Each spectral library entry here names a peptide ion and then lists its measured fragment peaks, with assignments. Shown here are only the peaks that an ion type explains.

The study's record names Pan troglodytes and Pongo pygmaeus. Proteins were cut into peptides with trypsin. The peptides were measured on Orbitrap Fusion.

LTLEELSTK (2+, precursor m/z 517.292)
819.442 Th, 100.0 y7
706.369 Th, 57.7 y6
215.140 Th, 35.5 b2
577.325 Th, 26.3 y5
920.507 Th, 22.7 y8
310.219 Th, 9.6 b3-H2O
197.130 Th, 9.2 b2-H2O
335.196 Th, 6.5 y3
448.288 Th, 6.5 y4
559.308 Th, 6.1 y5-H2O
302.172 Th, 4.6 int(LST)
129.105 Th, 4.6 y1-H2O
Reliability: near certain